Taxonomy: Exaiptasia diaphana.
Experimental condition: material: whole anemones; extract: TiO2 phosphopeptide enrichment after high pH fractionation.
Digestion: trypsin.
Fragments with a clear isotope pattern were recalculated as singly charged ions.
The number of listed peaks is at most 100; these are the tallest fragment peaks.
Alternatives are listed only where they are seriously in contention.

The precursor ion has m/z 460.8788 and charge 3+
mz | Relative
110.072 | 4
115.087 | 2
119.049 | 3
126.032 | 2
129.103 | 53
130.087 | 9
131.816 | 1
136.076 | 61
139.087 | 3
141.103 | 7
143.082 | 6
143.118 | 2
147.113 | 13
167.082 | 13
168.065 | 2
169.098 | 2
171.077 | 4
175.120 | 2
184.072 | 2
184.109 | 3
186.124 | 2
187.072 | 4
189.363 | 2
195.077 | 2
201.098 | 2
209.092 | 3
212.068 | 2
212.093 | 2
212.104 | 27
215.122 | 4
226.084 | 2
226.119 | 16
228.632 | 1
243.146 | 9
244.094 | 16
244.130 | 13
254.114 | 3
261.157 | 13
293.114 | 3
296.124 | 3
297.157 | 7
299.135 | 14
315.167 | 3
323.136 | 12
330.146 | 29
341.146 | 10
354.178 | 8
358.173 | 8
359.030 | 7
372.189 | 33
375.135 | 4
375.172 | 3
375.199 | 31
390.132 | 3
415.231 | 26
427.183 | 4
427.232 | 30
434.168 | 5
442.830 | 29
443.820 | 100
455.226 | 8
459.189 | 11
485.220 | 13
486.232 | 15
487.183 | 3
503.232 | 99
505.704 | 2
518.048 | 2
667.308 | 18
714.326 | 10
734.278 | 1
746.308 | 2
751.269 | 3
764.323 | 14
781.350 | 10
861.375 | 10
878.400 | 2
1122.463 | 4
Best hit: KGEGMPNYENNK, probability 0.99
Modified residues: none; Formula: C57H89N17O21S; Calculated mass: 1379.6140 Da; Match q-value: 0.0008; Protein: J domain-containing protein (A0A913YC19); Location: 302-313; Residues the ladder does not order: K1-G2, Y8-E9
Labelled peaks: y1 at 147.11, y2 at 261.16, y3 at 375.20, y5 at 667.31, y6 at 781.35, y7 at 878.40, b2 at 186.12, b3 at 315.17, b4 at 372.19, b5 at 503.23, b7 at 714.33, y1-H2O at 129.10, y1-NH3 at 130.09, y2-H2O at 243.15, y2-NH3 at 244.13, y3-NH3 at 358.17, y4-H2O at 486.23, y6-NH3 at 764.32, y7-NH3 at 861.38, b2-NH3 at 169.10, b3-H2O at 297.16, b4-H2O at 354.18, b5-H2O at 485.22, internal PN-CO at 184.11, internal GE at 187.07, internal PN at 212.10, internal EN-H2O at 226.08, internal EN at 244.09, internal YE at 293.11, internal GEGM at 375.14, imm. Y at 136.08